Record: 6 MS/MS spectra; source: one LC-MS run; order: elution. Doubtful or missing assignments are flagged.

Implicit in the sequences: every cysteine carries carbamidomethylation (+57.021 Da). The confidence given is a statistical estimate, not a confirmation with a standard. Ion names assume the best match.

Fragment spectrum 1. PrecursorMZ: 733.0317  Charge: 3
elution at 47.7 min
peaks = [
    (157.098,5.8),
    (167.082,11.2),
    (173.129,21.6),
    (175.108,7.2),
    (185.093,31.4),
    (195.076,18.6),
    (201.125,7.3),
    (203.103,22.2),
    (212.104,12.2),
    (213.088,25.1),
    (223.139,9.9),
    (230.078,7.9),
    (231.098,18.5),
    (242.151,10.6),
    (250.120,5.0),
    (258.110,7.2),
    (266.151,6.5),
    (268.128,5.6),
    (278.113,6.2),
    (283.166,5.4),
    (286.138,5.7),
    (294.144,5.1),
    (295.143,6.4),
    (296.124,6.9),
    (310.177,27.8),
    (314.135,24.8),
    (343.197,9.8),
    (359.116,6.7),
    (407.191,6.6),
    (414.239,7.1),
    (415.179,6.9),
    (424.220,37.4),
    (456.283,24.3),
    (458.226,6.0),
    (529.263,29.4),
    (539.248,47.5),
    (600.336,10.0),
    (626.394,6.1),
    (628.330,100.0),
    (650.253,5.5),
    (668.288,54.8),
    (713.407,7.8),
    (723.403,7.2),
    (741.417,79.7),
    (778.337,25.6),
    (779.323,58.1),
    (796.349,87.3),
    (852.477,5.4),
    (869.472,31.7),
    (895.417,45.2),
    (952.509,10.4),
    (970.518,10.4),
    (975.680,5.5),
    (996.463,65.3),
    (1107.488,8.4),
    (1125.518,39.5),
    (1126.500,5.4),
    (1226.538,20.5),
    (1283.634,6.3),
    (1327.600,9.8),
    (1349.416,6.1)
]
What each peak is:
m/z 310.18: y2 +YK
m/z 424.22: y3 +N
m/z 539.25: y4 +D
m/z 668.29: y5 +E
m/z 796.35: y6 +Q
m/z 895.42: y7 +V
m/z 996.46: y8 +T
m/z 1125.52: y9 +E
m/z 1226.54: y10 +T
m/z 1327.60: y11 +T
m/z 286.14: b3 +DGL
m/z 414.24: b4 +K
m/z 529.26: b5 +D
m/z 628.33: b6 +V
m/z 741.42: b7 +L
m/z 869.47: b8 +Q
m/z 970.52: b9 +T
m/z 407.19: y3-NH3
m/z 778.34: y6-H2O
m/z 779.32: y6-NH3
m/z 1107.49: y9-H2O
m/z 268.13: b3-H2O
m/z 723.40: b7-H2O
m/z 952.51: b9-H2O
m/z 1283.63: b12-H2O
m/z 600.34: a6
m/z 173.13: TV-CO internal
m/z 175.11: TT-CO internal
m/z 185.09: TT-H2O internal
m/z 201.13: TV internal
m/z 203.10: TT internal
m/z 213.09: TE-H2O internal
m/z 230.08: DN internal
m/z 231.10: TE internal
m/z 242.15: LQ internal
m/z 250.12: NY-CO internal
m/z 258.11: QE internal
m/z 278.11: NY internal
m/z 343.20: KDV internal
m/z 456.28: LKDV internal
m/z 458.23: ETVQ internal
Candidates, best first:
  DGLKDVLQTTETVQEDNYK at M+1 - very strong, 99%

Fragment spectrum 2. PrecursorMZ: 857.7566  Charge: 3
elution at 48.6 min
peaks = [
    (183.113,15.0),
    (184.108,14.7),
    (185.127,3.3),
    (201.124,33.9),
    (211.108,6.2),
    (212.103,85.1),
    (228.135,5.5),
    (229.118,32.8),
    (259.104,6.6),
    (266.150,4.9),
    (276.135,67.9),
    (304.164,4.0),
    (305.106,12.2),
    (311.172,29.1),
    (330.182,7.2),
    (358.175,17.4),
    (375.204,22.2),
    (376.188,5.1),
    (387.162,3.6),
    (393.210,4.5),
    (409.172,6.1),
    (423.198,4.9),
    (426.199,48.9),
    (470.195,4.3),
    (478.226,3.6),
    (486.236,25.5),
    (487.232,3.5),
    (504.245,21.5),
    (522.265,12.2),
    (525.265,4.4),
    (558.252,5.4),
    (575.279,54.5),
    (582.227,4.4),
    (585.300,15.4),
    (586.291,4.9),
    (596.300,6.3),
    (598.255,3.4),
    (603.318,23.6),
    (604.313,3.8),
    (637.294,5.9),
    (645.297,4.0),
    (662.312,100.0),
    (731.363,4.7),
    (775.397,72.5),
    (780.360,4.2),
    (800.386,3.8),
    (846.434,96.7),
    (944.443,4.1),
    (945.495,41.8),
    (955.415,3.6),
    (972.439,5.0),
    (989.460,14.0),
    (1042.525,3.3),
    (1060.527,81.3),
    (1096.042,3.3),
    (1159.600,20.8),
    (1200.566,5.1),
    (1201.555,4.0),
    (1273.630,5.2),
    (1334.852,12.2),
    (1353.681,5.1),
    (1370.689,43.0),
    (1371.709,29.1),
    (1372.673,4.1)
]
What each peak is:
m/z 304.16: y2 +ER
m/z 478.23: y4 +SS
m/z 575.28: y5 +P
m/z 662.31: y6 +S
m/z 775.40: y7 +I
m/z 846.43: y8 +A
m/z 945.50: y9 +V
m/z 1060.53: y10 +D
m/z 1159.60: y11 +V
m/z 1273.63: y12 +N
m/z 1370.69: y13 +P
m/z 229.12: b2 +EV
m/z 376.19: b3 +F
m/z 504.25: b4 +Q
m/z 603.32: b5 +V
m/z 989.46: b9
m/z 1200.57: b11 +PN
m/z 558.25: y5-NH3
m/z 1042.53: y10-H2O
m/z 1353.68: y13-NH3
m/z 211.11: b2-H2O
m/z 358.18: b3-H2O
m/z 486.24: b4-H2O
m/z 585.30: b5-H2O
m/z 586.29: b5-NH3
m/z 800.39: b7-H2O
m/z 972.44: b9-NH3
m/z 201.12: a2
m/z 184.11: NP-CO internal
m/z 185.13: AI internal
m/z 212.10: NP internal
m/z 228.14: QV internal
m/z 259.10: SGN internal
m/z 276.14: FQ internal
m/z 311.17: PNV internal
m/z 375.20: VFQ internal
m/z 387.16: QSGN internal
m/z 423.20: NPNP internal
m/z 426.20: PNVD internal
m/z 522.27: PNPNV internal
m/z 525.27: PNVDV internal
m/z 637.29: PNPNVD internal
Candidates, best first:
  EVFQVQSGNPNPNVDVAISPSSER at M+1 - strong, 95%

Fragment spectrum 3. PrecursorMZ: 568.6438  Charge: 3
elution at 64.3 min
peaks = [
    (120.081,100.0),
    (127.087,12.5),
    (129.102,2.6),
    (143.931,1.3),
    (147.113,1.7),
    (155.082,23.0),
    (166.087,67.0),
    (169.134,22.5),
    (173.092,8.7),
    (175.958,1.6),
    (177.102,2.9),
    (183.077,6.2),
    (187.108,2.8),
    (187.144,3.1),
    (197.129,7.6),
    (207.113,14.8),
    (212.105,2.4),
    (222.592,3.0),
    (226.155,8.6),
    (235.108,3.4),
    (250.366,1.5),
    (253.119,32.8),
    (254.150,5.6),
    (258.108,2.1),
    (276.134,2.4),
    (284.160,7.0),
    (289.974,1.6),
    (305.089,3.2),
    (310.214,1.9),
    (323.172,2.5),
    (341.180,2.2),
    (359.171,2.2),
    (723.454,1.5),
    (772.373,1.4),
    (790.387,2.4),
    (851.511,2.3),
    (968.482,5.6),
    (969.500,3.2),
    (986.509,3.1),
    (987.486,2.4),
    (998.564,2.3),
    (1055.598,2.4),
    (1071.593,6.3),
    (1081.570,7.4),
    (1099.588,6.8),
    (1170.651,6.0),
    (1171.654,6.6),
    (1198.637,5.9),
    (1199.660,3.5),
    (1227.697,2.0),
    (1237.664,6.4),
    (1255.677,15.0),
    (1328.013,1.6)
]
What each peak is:
m/z 166.09: y1 +F
m/z 253.12: y2 +S
m/z 258.11: b3 +EAG
m/z 790.39: b7
m/z 986.51: b9 +PV
m/z 1099.59: b10 +L
m/z 1255.68: b12 +VG
m/z 235.11: y2-H2O
m/z 183.08: b2-H2O
m/z 772.37: b7-H2O
m/z 968.48: b9-H2O
m/z 1081.57: b10-H2O
m/z 1237.66: b12-H2O
m/z 173.09: a2
m/z 1071.59: a10
m/z 127.09: GP-CO internal
m/z 155.08: GP internal
m/z 169.13: PV-CO internal
m/z 187.11: VS internal
m/z 197.13: PV internal
m/z 254.15: VGP internal
m/z 276.13: FQ internal
m/z 284.16: PVS internal
m/z 310.21: PVL internal
m/z 341.18: GPVS internal
m/z 120.08: F immonium
Candidates, best first:
  EAGFQTRPVLVGPVSF - very strong, 99%

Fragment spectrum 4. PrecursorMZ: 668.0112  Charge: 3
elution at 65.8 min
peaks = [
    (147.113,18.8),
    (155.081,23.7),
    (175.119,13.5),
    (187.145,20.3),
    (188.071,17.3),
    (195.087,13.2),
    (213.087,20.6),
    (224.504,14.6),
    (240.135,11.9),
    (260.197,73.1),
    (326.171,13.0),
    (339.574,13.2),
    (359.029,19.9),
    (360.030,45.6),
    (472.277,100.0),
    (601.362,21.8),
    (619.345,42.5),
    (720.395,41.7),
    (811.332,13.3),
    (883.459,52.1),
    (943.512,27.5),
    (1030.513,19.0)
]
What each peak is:
m/z 147.11: y1 +K
m/z 260.20: y2 +L
m/z 472.28: y4 +PD
m/z 619.35: y5 +F
m/z 720.40: y6 +T
m/z 883.46: y7 +Y
m/z 1030.51: y8 +F
m/z 240.14: b2-H2O
m/z 155.08: PG internal
m/z 213.09: PD internal
m/z 326.17: PDL internal
Candidates, best first:
  EKNPGLQGFFYTFPDLK at M+1 - strong, 85%
  something else - very weak, 15%

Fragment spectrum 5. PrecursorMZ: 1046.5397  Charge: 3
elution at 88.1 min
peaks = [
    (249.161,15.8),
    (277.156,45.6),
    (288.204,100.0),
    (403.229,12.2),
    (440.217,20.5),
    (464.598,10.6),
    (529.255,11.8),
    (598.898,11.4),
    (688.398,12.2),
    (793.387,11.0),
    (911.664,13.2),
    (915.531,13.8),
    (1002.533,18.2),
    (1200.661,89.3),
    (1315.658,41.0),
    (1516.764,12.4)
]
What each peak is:
m/z 288.20: y2 +IR
m/z 403.23: y3 +D
m/z 688.40: y6 +TAL
m/z 915.53: y8 +NL
m/z 1200.66: y11 +PTS
m/z 277.16: b2 +IY
m/z 440.22: b3 +Y
m/z 249.16: a2
Candidates, best first:
  IYYIFNSVFGSSLESIDPTSNLTALDIR at M+2 - strong, 85%
  IYYIFN(+0.98)SVFGSSLESIDPTSNLTALDIR at M+1 - very weak, 5%

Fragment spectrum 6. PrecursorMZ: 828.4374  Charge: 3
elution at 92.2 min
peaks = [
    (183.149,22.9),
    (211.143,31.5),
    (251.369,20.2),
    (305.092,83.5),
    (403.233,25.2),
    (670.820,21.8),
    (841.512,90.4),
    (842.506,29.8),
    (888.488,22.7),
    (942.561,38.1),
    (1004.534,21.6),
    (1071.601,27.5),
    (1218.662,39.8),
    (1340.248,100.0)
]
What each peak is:
m/z 841.51: y7
m/z 942.56: y8 +T
m/z 1071.60: y9 +E
m/z 1218.66: y10 +F
Candidates, best first:
  FCNWIPLGYIFETPLIETLR at M+1 - weak, 55%
  something else - weak, 45%

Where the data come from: Species sampled: Sordaria macrospora. Experimental condition: genotype: wild type; medium: SWG medium. Enzyme used for proteolysis: trypsin. Note that the data were acquired on Q Exactive HF with HCD fragmentation.